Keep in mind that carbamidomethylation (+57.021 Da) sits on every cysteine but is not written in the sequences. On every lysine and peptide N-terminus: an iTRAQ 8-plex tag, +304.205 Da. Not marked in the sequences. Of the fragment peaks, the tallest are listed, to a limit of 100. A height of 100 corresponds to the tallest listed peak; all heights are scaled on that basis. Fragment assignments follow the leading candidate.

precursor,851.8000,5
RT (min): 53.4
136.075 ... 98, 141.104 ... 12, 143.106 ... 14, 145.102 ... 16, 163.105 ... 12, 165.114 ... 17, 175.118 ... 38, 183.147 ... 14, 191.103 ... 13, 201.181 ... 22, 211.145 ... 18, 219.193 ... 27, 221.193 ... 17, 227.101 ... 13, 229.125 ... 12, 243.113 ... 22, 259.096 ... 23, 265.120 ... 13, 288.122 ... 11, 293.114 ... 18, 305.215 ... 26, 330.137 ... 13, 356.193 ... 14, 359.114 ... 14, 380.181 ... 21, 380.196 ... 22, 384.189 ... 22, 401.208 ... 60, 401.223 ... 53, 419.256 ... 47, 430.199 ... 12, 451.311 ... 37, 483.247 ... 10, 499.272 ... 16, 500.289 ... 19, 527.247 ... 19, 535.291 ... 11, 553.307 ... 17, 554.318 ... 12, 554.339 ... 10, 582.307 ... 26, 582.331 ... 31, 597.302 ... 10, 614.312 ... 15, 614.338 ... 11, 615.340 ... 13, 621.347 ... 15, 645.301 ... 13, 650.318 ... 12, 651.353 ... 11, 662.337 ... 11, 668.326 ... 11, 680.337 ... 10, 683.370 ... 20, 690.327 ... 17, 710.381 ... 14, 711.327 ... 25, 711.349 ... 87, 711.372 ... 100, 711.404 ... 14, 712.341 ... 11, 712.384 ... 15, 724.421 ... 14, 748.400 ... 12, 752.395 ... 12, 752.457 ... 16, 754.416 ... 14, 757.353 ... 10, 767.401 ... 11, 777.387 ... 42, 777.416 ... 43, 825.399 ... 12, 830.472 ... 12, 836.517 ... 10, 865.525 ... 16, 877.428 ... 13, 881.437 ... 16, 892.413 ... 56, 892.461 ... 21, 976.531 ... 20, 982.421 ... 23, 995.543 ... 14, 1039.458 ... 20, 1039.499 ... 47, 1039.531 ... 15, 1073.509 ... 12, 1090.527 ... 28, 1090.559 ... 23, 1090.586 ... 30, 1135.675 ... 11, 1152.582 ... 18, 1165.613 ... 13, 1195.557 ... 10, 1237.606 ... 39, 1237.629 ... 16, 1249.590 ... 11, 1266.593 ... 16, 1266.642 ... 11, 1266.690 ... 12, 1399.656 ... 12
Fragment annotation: 175.118 (y1+ +R), 401.208 (y3+ +PE), 500.289 (y4+ +V), 614.338 (y5+ +N), 777.387 (y6+ +Y), 892.413 (y7+ +D), 1039.499 (y8+ +F), 1152.582 (y9+ +L), 1266.593 (y10+ +N), 419.256 (b1+ +N), 711.372 (b3+ +YE), 1090.559 (b7+), 1237.606 (b8+ +F), 384.189 (y3-NH3+), 483.247 (y4-NH3+), 597.302 (y5-NH3+), 380.196 (y6-H2O++), 1249.590 (y10-NH3+), 1073.509 (b7-NH3+), 554.318 (a2+), 683.370 (a3+), 668.326 (int. PIVQDD), 690.327 (int. PPANFY), 136.075 (immonium Y), 305.215 (intact tag)
Peptide call: NYEPPANFYYEVNDDSPIVQDDVNLFDYNVPER
Match probability: 90%
PTMs: only the fixed ones | Chemical formula: C185[13C]7H272N45[15N]O64 | Precursor error: -0.3 ppm | Matched intensity: 37% | Cleavages seen: 13 of 32

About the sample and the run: The analysed material came from Arachis hypogaea. Recorded for this sample: run type: fraction series; material: shell; extract: high-pH reversed-phase peptide fraction; itraq channels: mixed treatment conditions. Digested with trypsin. MS instrument: TripleTOF 5600.